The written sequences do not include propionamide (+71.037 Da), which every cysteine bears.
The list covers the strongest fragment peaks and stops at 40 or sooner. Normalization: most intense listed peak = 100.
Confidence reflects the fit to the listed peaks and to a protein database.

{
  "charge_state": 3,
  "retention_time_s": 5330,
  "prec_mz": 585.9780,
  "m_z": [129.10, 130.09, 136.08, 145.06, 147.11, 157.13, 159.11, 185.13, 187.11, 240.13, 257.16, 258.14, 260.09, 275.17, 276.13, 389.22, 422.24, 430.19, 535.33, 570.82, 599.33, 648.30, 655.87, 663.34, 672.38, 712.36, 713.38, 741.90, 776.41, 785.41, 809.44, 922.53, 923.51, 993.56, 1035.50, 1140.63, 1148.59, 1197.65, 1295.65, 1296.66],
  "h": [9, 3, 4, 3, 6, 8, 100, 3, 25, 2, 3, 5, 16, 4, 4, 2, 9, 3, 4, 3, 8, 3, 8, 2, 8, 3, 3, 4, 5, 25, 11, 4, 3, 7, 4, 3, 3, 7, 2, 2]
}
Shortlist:
1) SVSGDLGFAIHHIFQK (very high)
PTMs: none | Elemental formula: C81H122N22O22 | Error: +1.0 ppm | Share of listed intensity explained: 89% | Backbone bonds with an ion: 13 of 15 | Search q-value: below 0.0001 | Protein: Acyl-coenzyme A oxidase (ACOX2, A0AAA9TCA5) | Location: 110-125 | Species: Bos taurus
Annotation: 129.10 is y1-18; 130.09 is y1-17; 145.06 is internal SG; 147.11 is y1; 157.13 is internal AI-28; 159.11 is a2; 185.13 is internal AI; 187.11 is b2; 257.16 is y2-18; 258.14 is y2-17; 260.09 is internal SGD; 275.17 is y2; 276.13 is internal FQ; 389.22 is internal IFQ; 422.24 is y3; 570.82 is y9^2; 599.33 is y10^2; 655.87 is y11^2; 672.38 is y5; 713.38 is y12^2; 741.90 is y13^2; 776.41 is y14-18^2; 785.41 is y14^2; 809.44 is y6; 922.53 is y7; 993.56 is y8; 1140.63 is y9; 1197.65 is y10

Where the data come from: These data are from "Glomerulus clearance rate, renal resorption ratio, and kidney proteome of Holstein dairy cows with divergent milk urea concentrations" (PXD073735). The sample material stems from Bos taurus. Peptides were generated by digestion with trypsin. For these measurements the instrument was Q Exactive HF.